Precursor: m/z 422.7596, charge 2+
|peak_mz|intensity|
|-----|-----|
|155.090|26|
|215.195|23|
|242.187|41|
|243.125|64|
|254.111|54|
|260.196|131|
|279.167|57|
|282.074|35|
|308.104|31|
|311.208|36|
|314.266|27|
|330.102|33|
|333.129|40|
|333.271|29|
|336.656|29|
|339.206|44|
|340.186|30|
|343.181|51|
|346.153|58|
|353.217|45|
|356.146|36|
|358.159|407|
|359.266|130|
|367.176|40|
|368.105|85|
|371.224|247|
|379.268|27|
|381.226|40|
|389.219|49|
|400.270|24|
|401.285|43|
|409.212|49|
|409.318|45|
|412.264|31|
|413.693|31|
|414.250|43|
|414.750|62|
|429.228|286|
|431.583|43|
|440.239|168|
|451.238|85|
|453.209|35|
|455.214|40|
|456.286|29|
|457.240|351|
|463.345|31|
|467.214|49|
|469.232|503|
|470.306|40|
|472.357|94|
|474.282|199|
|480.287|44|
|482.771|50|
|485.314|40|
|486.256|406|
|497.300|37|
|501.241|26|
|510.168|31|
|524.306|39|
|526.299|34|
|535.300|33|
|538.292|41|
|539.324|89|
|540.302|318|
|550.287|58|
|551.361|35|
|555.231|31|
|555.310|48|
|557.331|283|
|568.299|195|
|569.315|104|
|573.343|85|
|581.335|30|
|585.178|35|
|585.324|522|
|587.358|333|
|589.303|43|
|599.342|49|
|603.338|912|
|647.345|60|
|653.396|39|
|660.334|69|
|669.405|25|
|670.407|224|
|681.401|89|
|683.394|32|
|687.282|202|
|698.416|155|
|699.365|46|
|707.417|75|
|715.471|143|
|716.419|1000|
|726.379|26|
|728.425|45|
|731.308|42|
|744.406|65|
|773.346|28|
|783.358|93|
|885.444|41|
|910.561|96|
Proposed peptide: KLEDVLK - 0.90
Modifications: none
Precursor mass error: -2.3 ppm
Share of listed intensity explained: 47%
Interpreted peaks: 260.196 y2, 359.266 y3, 603.338 y5, 716.419 y6, 242.187 b2, 371.224 b3, 486.256 b4, 585.324 b5, 698.416 b6, 456.286 y4-H2O, 353.217 b3-H2O, 469.232 b4-NH3, 568.299 b5-NH3, 557.331 a5, 414.250 precursor-NH3^2, 358.159 internal LED

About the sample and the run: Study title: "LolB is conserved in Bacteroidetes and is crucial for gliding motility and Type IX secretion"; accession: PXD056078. organism=Flavobacterium johnsoniae. Digested with trypsin. Instrument used: timsTOF Pro.